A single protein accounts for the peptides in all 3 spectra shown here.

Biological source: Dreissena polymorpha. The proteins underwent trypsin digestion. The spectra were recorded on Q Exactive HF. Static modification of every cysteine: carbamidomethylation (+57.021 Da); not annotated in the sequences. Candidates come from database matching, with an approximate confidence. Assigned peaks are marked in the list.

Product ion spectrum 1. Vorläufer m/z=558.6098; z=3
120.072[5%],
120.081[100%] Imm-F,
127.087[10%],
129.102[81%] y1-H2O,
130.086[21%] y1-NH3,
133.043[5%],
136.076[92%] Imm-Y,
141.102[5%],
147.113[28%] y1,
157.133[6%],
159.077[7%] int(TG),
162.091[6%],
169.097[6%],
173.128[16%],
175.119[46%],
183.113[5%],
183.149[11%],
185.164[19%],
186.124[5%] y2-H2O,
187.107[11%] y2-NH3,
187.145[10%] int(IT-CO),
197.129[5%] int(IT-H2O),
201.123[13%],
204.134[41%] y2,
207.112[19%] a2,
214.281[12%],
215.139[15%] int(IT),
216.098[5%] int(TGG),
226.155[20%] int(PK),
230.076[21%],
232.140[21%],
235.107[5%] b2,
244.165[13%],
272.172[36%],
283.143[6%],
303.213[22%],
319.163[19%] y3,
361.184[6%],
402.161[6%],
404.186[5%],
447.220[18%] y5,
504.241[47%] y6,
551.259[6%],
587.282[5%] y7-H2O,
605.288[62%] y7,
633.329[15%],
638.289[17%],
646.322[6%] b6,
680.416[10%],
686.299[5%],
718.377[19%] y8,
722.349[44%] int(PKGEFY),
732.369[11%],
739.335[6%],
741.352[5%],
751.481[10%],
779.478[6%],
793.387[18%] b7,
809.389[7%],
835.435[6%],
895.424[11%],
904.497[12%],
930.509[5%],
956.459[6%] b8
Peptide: FSPKGEFYITGGADGK [confident]

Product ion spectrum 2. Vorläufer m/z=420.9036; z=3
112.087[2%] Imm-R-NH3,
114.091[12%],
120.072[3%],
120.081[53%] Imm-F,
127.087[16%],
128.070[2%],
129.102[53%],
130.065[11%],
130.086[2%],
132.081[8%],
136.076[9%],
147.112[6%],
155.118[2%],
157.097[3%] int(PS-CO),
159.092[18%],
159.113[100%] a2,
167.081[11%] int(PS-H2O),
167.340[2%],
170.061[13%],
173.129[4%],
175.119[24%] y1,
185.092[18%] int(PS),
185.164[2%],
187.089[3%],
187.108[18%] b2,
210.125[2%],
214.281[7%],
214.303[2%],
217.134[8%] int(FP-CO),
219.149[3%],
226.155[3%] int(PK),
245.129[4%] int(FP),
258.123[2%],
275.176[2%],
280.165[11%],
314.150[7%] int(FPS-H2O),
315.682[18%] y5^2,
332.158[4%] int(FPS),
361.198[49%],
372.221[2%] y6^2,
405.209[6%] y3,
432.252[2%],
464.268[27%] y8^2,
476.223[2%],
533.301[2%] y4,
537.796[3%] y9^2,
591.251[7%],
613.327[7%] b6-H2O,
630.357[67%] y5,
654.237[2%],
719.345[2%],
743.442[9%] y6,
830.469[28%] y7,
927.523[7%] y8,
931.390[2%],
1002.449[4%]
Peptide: SVFPSLPKTER [confident]

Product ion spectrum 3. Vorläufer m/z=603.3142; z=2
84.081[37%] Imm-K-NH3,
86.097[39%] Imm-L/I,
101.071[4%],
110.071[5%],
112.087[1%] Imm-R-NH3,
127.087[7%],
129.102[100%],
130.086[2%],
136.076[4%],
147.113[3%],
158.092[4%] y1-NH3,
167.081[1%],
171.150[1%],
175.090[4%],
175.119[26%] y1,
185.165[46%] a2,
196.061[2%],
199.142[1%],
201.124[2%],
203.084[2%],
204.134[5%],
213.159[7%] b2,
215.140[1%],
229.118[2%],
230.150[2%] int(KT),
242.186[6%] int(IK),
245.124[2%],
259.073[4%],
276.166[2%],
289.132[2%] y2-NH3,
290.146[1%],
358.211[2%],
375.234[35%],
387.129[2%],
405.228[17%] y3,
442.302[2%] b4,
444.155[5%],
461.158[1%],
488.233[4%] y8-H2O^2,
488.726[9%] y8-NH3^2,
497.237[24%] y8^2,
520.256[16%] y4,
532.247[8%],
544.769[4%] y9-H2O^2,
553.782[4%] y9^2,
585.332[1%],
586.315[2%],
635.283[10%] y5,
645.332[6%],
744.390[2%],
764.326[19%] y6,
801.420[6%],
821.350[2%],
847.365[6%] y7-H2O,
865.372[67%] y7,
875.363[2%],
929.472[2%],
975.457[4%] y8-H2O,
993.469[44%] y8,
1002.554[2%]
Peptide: VIKTEDDVMR [confident]

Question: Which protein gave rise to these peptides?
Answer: Actin-interacting protein 1 (DPMN_067176, A0A9D4BL51).

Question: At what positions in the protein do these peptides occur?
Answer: SVFPSLPKTER (8-18), FSPKGEFYITGGADGK (198-213), VIKTEDDVMR (482-491).

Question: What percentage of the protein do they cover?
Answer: Coverage: 37 of 607 residues, 6%.